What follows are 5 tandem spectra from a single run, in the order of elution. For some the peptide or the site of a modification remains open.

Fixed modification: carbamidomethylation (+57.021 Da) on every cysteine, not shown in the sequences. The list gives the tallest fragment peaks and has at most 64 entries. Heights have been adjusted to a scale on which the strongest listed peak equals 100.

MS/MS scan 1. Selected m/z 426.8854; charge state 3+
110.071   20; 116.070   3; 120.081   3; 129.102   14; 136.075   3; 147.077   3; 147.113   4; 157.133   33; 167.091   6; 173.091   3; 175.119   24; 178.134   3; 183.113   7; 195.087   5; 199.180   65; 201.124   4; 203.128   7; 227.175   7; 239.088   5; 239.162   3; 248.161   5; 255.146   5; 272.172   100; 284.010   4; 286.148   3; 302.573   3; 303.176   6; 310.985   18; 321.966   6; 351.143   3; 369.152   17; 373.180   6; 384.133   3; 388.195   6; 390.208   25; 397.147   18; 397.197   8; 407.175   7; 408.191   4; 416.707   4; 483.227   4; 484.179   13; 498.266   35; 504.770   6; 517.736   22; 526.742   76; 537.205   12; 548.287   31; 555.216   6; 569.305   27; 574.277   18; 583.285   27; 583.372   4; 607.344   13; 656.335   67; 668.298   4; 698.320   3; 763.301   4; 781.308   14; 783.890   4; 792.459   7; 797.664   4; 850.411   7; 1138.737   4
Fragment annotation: y2 = 272.172; y10(2+) = 526.742; y6 = 656.335; a2 = 199.180; y4 = 498.266; y5 = 569.305; y11(2+) = 583.285; y1 = 175.119; y10-H2O(2+) = 517.736; immonium H = 110.071; internal SN(deam)GH = 397.147; y11-H2O(2+) = 574.277; y7(2+) = 397.197; y8 = 850.411; internal LS-H2O = 183.113; b2 = 227.175; internal GH-CO = 167.091; y7-H2O(2+) = 388.195; y2-NH3 = 255.146; internal GH = 195.087; y9(2+) = 483.227; internal LS = 201.124; y8-H2O(2+) = 416.707
Candidate: LLSN(deam)GHSAPEPR
Match confidence: 0.99
Modifications: deamidation on N4
Error: -1.6 ppm

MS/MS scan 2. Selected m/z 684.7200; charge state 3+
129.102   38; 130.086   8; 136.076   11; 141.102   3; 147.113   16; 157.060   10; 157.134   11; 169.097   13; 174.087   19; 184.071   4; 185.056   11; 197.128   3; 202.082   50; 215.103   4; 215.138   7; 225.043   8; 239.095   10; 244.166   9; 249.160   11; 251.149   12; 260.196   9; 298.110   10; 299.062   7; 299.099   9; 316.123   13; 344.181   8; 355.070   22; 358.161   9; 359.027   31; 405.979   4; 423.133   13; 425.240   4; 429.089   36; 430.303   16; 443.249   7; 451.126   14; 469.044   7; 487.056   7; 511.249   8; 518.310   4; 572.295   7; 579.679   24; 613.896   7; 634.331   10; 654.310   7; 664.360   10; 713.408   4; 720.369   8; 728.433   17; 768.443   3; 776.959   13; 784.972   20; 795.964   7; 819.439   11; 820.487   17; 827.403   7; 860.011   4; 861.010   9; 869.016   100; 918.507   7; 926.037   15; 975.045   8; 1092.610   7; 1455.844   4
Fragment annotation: y16(2+) = 869.016; b2 = 202.082; y1-H2O = 129.102; y16(3+) = 579.679; y14(2+) = 784.972; a2 = 174.087; y15(2+) = 820.487; y13(2+) = 728.433; y1 = 147.113; y17(2+) = 926.037; internal PA = 169.097; b3 = 316.123; b2-NH3 = 185.056; b3-H2O = 298.110; b3-NH3 = 299.099; y2 = 260.196; y1-NH3 = 130.086; internal PALND = 511.249; y11(2+) = 613.896; b2-H2O = 184.071; y16-H2O(2+) = 860.011; y13 = 1455.844; internal PA-CO = 141.102
Candidate: NSNPALNDNLEKGLLKALK
Match confidence: 0.90
Modifications: none
Error: +0.3 ppm

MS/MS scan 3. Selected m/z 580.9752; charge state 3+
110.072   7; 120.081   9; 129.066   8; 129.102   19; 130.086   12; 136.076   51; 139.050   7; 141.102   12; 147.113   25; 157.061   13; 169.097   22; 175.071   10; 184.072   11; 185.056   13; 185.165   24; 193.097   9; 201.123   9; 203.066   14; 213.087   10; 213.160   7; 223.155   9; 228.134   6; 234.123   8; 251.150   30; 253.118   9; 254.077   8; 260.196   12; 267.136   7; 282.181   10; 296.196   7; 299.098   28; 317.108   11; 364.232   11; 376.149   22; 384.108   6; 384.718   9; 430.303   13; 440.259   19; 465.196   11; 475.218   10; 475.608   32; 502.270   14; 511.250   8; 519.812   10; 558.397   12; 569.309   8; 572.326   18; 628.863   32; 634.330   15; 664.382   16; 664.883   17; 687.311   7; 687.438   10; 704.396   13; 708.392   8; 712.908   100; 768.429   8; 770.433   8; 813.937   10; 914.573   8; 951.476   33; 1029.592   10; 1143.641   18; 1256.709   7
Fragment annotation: y13(2+) = 712.908; y11(2+) = 628.863; y13(3+) = 475.608; b3-H2O = 299.098; y1 = 147.113; internal PA = 169.097; y1-H2O = 129.102; y10 = 1143.641; y10(2+) = 572.326; y12(2+) iso1 = 664.883; y12(2+) = 664.382; internal SN(deam) = 203.066; y4 = 430.303; y13-NH3(2+) = 704.396; b2-NH3 = 185.056; y2 = 260.196; internal PA-CO = 141.102; y5 = 558.397; y1-NH3 = 130.086; b3 = 317.108; b2-H2O = 184.072; y6 = 687.438; y15(2+) = 813.937; internal PAL = 282.181; internal N(deam)P = 213.087; internal SN(deam)-CO = 175.071; y9 = 1029.592; y8 = 914.573; internal PALND = 511.250; y11 = 1256.709; internal LN = 228.134
Candidate: NSN(deam)PALNDNLEKGLLK
Match confidence: 0.65
Alternatives: N(deam)SNPALNDNLEKGLLK - 0.35
The fragments leave the site open.

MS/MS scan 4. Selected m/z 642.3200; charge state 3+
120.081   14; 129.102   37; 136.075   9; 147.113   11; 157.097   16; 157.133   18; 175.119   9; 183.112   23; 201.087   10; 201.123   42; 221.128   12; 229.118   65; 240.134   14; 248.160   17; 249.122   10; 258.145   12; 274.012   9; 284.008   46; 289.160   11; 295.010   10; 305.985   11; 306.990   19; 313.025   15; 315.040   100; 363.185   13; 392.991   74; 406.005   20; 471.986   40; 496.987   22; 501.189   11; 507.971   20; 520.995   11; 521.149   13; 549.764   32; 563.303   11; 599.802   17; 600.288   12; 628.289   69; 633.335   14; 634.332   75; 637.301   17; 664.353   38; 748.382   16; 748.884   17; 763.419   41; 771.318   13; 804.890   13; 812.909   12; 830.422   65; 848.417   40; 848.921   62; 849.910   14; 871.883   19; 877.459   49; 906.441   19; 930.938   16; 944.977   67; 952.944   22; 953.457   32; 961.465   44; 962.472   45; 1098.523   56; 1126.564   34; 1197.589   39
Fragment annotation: b2 = 229.118; y8 = 830.422; y16(2+) iso1 = 848.921; y10 = 1098.523; precursor(2+) = 962.472; y9 = 961.465; a2 = 201.123; y16(2+) = 848.417; y11 = 1197.589; y10(2+) = 549.764; y14(2+) iso1 = 748.884; y14(2+) = 748.382; y15(2+) = 812.909; y3 = 289.160; y1 = 175.119
Candidate: LDAENAIVHMGGQWLGGR picked at isotope +1
Match confidence: 0.90
Modifications: none

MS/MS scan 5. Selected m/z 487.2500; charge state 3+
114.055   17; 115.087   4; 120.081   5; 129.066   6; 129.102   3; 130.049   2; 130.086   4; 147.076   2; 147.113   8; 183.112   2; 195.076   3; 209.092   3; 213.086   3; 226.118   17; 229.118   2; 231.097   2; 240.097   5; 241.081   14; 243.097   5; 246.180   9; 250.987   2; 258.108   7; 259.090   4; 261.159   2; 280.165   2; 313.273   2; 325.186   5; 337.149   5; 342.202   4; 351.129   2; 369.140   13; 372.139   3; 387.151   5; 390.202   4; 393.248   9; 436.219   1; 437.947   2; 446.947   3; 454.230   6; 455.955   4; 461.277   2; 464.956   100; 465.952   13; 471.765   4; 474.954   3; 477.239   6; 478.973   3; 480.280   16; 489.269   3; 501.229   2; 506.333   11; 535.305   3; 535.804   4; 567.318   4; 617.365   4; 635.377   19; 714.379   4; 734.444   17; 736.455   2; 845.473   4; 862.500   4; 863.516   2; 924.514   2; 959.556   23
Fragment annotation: y8 = 959.556; y5 = 635.377; y6 = 734.444; y8(2+) = 480.280; internal EEQ-H2O = 369.140; y4 = 506.333; y3 = 393.248; y2 = 246.180; y1 = 147.113; internal PQVE = 454.230; internal EEQ = 387.151; internal PQV = 325.186; immonium F = 120.081; y7-NH3 = 845.473; y9-H2O(2+) iso1 = 535.804; y1-NH3 = 130.086; internal PQVELF = 714.379; y5-H2O = 617.365; internal ELF = 390.202; y7 = 862.500; y8-NH3(2+) = 471.765; internal VEL = 342.202; y9-H2O(2+) = 535.305; y1-H2O = 129.102; internal VELF = 489.269
Candidate: (carb)-AEEQPQVELFVK
Match confidence: 0.99
Modifications: carbamylation on the N-terminus
Error: -5.0 ppm

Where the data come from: Taxonomy: Homo sapiens. Digestion protease: trypsin. The experiment used HCD for fragmentation.